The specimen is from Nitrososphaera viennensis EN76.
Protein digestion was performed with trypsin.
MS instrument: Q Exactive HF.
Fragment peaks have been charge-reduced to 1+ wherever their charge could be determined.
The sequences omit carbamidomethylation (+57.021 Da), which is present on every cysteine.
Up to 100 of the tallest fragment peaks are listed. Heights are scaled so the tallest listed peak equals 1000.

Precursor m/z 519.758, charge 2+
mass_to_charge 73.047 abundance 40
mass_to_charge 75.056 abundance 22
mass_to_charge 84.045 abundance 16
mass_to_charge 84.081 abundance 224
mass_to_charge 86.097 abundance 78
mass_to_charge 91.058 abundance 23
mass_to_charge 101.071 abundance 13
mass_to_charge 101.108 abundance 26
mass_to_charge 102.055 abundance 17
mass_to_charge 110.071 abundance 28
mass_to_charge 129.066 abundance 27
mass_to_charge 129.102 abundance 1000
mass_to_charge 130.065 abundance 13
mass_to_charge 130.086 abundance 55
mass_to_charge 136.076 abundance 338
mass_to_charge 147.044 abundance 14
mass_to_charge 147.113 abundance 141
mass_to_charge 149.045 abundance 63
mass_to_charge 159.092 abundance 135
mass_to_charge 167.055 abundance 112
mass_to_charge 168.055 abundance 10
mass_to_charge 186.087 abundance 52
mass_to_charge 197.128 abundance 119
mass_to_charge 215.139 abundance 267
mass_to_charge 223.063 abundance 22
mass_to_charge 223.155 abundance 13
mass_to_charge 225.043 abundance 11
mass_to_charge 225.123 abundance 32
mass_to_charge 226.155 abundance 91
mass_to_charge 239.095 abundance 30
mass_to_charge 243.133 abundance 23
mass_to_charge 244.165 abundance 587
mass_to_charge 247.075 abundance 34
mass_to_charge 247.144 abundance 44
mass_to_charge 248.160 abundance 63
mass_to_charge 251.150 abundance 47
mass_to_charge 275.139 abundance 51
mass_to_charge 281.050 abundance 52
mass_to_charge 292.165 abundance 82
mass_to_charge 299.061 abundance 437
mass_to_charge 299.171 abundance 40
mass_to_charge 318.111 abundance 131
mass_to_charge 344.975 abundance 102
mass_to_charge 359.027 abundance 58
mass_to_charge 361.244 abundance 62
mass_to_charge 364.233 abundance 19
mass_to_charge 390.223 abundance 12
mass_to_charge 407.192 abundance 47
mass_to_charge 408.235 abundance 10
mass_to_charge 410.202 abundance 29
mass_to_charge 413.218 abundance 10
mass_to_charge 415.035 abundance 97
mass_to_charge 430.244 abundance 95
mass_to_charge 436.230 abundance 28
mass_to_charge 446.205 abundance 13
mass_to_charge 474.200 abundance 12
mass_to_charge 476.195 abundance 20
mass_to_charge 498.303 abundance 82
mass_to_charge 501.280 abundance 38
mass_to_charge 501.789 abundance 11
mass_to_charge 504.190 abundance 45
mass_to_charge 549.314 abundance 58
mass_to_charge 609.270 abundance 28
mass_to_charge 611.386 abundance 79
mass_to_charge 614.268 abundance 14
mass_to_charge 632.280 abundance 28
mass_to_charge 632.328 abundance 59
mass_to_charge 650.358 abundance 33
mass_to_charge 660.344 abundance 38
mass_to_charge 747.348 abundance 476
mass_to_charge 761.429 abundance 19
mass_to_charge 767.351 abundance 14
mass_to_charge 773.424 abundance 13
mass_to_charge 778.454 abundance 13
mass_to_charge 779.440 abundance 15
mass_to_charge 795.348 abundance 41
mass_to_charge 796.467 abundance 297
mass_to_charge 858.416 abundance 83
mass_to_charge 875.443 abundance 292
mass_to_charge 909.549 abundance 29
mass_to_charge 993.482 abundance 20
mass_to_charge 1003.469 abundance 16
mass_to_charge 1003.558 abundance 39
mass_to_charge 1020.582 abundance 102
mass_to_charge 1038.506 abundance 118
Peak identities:
m/z 84.081: K-NH3 immonium
m/z 101.108: K immonium
m/z 129.102: y1-H2O
m/z 130.086: y1-NH3
m/z 136.076: Y immonium
m/z 147.113: y1
m/z 159.092: W immonium
m/z 226.155: y2-H2O
m/z 244.165: y2
m/z 275.139: b2-NH3
m/z 292.165: b2
m/z 318.111: int DMA
m/z 407.192: b3
m/z 413.218: y3-NH3
m/z 430.244: y3
m/z 446.205: int KDMA
m/z 501.280: y4
m/z 504.190: int DMAW
m/z 609.270: b5
m/z 632.328: y5
m/z 747.348: y6
m/z 767.351: a6
m/z 795.348: b6
m/z 858.416: y7-NH3
m/z 875.443: y7
m/z 1038.506: parent
Interpretation: YKDMAWPK
Probability: 0.99
Modifications: none
Monoisotopic mass: 1037.5004 Da
Cleavages seen: 7 of 7
Order not shown by the fragments: none